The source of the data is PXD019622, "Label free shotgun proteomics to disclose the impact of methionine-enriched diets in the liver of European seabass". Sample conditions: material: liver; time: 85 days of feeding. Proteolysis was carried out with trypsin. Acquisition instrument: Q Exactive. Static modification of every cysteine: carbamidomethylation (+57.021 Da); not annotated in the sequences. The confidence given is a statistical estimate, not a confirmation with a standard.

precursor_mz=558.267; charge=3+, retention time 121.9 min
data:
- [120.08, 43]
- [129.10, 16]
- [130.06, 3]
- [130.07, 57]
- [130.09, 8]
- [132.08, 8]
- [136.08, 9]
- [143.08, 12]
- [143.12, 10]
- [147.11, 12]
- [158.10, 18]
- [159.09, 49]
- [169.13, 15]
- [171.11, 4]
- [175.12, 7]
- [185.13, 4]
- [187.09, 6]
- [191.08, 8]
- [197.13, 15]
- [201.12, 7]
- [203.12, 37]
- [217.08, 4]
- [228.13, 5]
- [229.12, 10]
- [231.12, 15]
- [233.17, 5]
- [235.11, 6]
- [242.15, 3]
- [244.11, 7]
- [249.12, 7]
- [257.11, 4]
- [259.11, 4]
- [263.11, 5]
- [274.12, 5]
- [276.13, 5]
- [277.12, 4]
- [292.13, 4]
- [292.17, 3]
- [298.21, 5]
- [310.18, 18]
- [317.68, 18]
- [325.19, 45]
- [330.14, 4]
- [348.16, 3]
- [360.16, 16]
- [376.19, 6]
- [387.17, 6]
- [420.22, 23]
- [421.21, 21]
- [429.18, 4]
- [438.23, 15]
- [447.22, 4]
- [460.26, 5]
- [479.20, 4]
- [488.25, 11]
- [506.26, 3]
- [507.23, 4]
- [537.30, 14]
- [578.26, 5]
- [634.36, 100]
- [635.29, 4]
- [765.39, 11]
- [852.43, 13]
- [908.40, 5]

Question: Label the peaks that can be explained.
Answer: {"147.11": "y1+ +K", "310.18": "y2+ +Y", "438.23": "y3+ +Q", "537.30": "y4+ +V", "634.36": "y5+ +P", "317.68": "y5++", "765.39": "y6+ +M", "852.43": "y7+ +S", "231.12": "b2+ +MV", "360.16": "b3+ +E", "507.23": "b4+ +F", "578.26": "b5+ +A", "635.29": "b6+ +G", "908.40": "b8+ +WS", "129.10": "y1-H2O+", "130.09": "y1-NH3+", "292.17": "y2-H2O+", "420.22": "y3-H2O+", "421.21": "y3-NH3+", "203.12": "a2+", "169.13": "int PV-CO", "197.13": "int PV", "201.12": "int VE-CO", "228.13": "int VQ", "229.12": "int VE", "244.11": "int GW", "249.12": "int EF-CO", "259.11": "int EF-H2O", "274.12": "int WS", "276.13": "int FAG", "277.12": "int EF", "292.13": "int QY", "325.19": "int PVQ", "330.14": "int EFA-H2O", "348.16": "int EFA", "376.19": "int VEF", "447.22": "int VEFA", "488.25": "int PVQY", "120.08": "imm F", "136.08": "imm Y", "159.09": "imm W"}

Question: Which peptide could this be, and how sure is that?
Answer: MVEFAGWSMPVQYK
P(correct): 99%

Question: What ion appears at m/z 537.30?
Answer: The identity of the m/z 537.30 peak is y4+: the last 4 residues (VQYK), charge 1+.